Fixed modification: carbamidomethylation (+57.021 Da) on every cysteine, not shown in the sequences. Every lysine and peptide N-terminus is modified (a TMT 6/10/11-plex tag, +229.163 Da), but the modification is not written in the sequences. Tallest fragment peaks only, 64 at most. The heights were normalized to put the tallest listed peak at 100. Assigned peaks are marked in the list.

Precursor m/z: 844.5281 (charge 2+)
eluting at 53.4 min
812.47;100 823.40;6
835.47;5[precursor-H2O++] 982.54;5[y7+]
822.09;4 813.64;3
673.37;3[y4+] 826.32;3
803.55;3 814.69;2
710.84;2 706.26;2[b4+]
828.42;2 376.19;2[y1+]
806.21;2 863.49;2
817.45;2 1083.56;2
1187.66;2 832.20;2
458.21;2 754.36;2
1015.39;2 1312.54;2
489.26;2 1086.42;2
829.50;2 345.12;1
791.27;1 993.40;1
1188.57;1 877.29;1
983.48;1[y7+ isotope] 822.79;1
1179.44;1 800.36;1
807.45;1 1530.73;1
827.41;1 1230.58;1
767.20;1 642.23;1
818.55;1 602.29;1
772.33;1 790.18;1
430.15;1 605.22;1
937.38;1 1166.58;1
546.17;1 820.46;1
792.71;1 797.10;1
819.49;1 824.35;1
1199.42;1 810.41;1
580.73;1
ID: DIM(ox)TPLVALLK, fairly confident
Formula: C72[13C]8H140N14[15N]2O20S | Intensity explained: 9% | Taxon: Homo sapiens | Order taken from the database: D1-T4, P5-V7, A8-L10

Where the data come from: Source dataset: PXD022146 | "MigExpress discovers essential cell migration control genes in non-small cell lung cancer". The sample originates from Homo sapiens. Proteomes of 54 non-small cell lung cancer cell lines, classed by measured migration speed, were profiled to find genes whose expression differs between fast- and slow-migrating cells. Cell lines were multiplexed with TMT10plex together with a pooled reference, and each plex was fractionated before LC-MS. Conditions of this sample: material: cultured cells (cell lysate); medium: RPMI with 10% FBS. Digestion of the proteins employed trypsin. Tandem mass spectra were obtained on Orbitrap Fusion Lumos by means of CID fragmentation. Fragment masses are of low resolution, good to about 0.5 m/z.